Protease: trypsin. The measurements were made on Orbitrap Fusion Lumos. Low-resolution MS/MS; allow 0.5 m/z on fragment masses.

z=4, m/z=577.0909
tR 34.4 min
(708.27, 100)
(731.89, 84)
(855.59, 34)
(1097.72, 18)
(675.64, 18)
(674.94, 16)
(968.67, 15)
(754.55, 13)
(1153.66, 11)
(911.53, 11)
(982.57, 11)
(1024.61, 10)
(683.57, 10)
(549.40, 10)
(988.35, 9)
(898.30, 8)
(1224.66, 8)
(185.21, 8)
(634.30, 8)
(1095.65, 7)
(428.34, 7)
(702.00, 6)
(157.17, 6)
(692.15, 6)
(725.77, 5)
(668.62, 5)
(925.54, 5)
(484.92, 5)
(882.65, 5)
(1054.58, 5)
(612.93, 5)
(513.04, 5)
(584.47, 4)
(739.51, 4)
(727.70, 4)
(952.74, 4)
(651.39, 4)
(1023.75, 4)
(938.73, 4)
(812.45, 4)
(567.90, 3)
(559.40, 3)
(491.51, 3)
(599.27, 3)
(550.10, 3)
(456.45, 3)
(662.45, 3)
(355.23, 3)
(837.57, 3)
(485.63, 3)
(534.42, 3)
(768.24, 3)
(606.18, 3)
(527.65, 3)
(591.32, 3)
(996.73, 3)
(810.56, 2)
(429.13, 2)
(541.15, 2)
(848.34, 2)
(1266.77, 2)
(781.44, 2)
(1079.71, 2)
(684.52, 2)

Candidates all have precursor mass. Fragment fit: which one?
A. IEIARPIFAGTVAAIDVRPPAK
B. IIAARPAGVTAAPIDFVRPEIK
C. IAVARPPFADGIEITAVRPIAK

C, i.e. IAVARPPFADGIEITAVRPIAK. The counts of b and y ions that match are 5 for A, 5 for B and 26 for C.

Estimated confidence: 99%
Fragment assignments:
| m/z | ion |
|---|---|
| 157.17 | a2 |
| 185.21 | b2 |
| 355.23 | b4 |
| 428.34 | y4 |
| 484.92 | y9++ |
| 549.40 | y10++ |
| 584.47 | y5 |
| 674.94 | y19+++ |
| 683.57 | y6 |
| 684.52 | y6 13C |
| 692.15 | y13++ |
| 727.70 | y14++ |
| 731.89 | y21+++ |
| 754.55 | y7 |
| 837.57 | y8-H2O |
| 855.59 | y8 |
| 898.30 | y17++ |
| 968.67 | y9 |
| 988.35 | b19++ |
| 1079.71 | y10-H2O |
| 1095.65 | b11 |
| 1097.72 | y10 |